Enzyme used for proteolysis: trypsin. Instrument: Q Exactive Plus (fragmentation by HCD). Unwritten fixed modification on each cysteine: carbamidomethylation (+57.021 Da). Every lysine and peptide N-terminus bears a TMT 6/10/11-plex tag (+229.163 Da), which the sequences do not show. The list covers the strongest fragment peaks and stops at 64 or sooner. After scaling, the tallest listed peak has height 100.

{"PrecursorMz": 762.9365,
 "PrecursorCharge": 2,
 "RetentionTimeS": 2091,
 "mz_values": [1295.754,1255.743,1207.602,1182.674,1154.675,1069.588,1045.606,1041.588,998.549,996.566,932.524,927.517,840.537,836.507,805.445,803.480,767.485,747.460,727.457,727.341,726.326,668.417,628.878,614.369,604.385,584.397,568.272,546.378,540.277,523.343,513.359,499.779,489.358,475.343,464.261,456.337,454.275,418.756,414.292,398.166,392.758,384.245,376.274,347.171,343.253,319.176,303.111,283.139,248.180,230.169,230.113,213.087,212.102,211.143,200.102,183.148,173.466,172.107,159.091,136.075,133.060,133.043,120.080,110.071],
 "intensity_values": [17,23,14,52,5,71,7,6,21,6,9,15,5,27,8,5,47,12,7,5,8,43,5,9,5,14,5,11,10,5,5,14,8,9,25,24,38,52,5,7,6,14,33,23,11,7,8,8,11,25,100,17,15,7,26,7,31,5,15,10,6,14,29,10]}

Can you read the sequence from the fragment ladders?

From precursor m/z 762.9365 and charge 2+, the neutral mass comes to 1523.858 Da.

We read the b series from the N-terminus, starting from a proton (1.007):
b1 343.253: +342.246 = L/I with the terminal +229.16
b2 456.337: +113.084 = L/I
b4 668.417: +212.080 = a gap that may be D + P (this step gives no order)
b5 767.485: +99.068 = V
b6 927.517: +160.032 = C(+57.02)
b7 998.549: +71.032 = A
b8 1069.588: +71.039 = A
b9 1182.674: +113.086 = L/I
b10 1295.754: +113.080 = L/I
Delta (MH+ - H2O - last b): 211.10 = a gap that may be N + P (this step gives no order)

These singly charged ions give only part of the sequence: LL[212.080 Da]VCAALL[211.10 Da]. Read L as L or I.

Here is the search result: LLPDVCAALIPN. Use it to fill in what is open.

212.080 = PD (calculated 212.080)
211.10 = PN (calculated 211.096)
Calculated mass 1523.858 Da; observed 1523.858 Da.

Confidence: very strong, 99%
Peaks accounted for: 133.060 y1 +N, 230.113 y2 +P, 343.253 b1 +L, 456.337 b2 +L, 668.417 b4 +PD, 767.485 b5 +V, 927.517 b6 +C, 998.549 b7 +A, 1069.588 b8 +A, 1182.674 b9 +L, 1295.754 b10 +I, 212.102 y2-18, 213.087 y2-17, 1041.588 a8, 1154.675 a9, 303.111 internal-CAA, 133.043 immonium C(cam), 230.169 intact tag